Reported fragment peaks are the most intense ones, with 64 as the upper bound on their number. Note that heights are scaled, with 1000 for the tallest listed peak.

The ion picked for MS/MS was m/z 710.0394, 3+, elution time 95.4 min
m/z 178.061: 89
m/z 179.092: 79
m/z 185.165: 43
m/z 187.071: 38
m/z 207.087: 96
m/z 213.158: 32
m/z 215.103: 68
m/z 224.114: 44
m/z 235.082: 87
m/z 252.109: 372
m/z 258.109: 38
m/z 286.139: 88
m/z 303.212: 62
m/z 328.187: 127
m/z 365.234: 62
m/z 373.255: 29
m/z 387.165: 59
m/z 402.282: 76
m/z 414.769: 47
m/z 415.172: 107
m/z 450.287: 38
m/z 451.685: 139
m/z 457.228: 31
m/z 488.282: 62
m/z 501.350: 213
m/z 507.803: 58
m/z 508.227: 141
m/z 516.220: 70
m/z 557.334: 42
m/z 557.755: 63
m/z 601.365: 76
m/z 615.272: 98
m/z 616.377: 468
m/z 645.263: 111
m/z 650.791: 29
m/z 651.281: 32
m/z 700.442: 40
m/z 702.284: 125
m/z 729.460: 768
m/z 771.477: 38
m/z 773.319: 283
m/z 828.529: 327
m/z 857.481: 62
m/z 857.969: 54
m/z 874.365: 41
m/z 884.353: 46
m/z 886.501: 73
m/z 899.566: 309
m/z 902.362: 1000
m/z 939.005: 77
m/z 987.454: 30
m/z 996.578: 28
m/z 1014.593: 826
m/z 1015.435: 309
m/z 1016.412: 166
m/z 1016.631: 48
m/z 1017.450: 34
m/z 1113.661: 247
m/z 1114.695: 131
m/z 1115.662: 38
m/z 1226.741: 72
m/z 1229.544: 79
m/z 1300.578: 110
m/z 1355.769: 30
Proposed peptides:
- (cam)-GHYTEGAELVDAVLDVVRK 40%
- GH(cam)YTEGAELVDAVLDVVRK 30%
The peaks do not settle the modification site.
Measured neutral mass: 2127.096 Da
Annotation, assuming the first:
b8	902.36
y9	1014.59
y6	729.46
y5	616.38
b2	252.11
y7	828.53
y8	899.57
b7	773.32
y10	1113.66
y4	501.35
b9(2+)	508.23
b8(2+)	451.69
internal LVD	328.19
b6	702.28
b5	645.26
b12	1300.58
b3	415.17
b11(2+)	615.27
internal VDA	286.14
b11	1229.54
y17(2+)	939.01
y3	402.28
y11	1226.74
b4	516.22
internal VD	215.10
b10(2+)	557.76
y6(2+)	365.23
y2	303.21
b7(2+)	387.17
y9(2+)	507.80
y7(2+)	414.77
b8-H2O	884.35
a2	224.11
internal LV-CO	185.17
y10(2+)	557.33
a8	874.37
internal EGA	258.11
y8(2+)	450.29
internal EG	187.07
internal LV	213.16
internal ELVD	457.23
b12(2+)	650.79
y9-H2O	996.58

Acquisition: The sample under study is from Homo sapiens. Proteins were proteolysed with trypsin. Precursors were fragmented using HCD; instrument: Q Exactive HF.